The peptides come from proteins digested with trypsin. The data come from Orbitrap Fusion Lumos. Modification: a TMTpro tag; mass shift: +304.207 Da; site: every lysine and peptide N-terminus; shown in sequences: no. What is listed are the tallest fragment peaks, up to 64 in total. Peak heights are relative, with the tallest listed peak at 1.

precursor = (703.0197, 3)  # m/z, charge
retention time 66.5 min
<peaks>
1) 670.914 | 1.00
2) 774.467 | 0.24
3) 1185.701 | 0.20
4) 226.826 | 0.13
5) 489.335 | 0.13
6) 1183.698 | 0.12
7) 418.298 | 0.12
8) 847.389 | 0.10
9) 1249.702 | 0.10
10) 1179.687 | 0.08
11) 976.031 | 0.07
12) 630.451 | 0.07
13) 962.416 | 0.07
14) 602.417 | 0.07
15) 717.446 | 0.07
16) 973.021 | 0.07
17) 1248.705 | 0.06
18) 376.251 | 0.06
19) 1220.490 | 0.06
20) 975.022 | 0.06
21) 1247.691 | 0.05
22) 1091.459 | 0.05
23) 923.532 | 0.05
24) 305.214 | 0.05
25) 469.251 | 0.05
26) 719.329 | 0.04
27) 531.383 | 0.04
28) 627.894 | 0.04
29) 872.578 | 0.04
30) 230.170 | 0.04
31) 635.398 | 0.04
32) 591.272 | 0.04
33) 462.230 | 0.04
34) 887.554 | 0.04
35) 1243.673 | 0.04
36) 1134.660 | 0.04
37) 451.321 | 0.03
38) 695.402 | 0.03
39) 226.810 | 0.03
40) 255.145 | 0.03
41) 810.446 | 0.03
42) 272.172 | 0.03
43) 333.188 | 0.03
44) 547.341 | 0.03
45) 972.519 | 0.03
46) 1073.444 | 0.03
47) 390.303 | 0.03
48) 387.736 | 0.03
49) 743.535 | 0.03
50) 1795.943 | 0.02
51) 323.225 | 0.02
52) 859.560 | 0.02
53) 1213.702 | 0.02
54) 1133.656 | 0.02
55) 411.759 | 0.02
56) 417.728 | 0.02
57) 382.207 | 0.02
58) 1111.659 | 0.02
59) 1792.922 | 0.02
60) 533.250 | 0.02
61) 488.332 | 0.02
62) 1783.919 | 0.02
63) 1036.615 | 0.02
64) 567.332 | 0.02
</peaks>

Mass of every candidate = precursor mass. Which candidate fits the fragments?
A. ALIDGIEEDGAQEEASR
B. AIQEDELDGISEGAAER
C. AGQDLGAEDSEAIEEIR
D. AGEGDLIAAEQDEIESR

A

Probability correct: 0.99
Peak assignments:
774.467 → b5
489.335 → b2
847.389 → y8
962.416 → y9
602.417 → b3
717.446 → b4
376.251 → b1
1220.490 → y11
1091.459 → y10
305.214 → tag ion
719.329 → y6
591.272 → y5
462.230 → y4
887.554 → b6
333.188 → y3
1073.444 → y10-H2O
859.560 → a6
Apparently also in the isolation window: LIVIEM(ox)NPR (2+), giving y2 272.172, b2 531.383, y4 533.250, b3 630.451, b4 743.535, b5 872.578, b7 1133.656